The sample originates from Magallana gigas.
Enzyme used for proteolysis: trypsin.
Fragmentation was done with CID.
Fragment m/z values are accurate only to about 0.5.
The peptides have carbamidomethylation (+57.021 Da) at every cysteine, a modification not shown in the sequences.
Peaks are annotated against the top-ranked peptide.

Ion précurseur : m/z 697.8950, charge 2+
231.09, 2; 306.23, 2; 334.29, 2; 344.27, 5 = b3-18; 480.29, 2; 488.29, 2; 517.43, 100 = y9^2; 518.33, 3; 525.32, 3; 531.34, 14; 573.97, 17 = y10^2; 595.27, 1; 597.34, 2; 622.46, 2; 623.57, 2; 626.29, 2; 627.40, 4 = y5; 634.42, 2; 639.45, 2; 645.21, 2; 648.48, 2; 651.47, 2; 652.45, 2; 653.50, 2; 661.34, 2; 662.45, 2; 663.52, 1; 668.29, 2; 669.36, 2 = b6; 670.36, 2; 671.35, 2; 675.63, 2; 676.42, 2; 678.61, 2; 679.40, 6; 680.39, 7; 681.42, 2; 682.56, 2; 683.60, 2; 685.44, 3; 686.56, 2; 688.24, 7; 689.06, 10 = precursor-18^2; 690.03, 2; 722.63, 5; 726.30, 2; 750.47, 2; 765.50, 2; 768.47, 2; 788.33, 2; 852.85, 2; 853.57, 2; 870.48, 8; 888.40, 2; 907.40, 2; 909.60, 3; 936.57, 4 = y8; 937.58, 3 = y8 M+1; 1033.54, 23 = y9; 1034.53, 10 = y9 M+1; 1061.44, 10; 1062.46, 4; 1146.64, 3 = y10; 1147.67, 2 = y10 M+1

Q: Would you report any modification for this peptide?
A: No, there is none to report.

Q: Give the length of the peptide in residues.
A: Its length is 12 residues.

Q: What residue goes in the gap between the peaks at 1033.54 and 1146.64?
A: A gap of 113.10 fits leucine or isoleucine (L/I), residue mass 113.08.

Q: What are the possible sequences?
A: FTLPPIVFAAYR
P(correct): 99%

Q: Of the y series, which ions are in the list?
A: y5, y8, y9 and y10.

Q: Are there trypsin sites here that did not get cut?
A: No missed sites.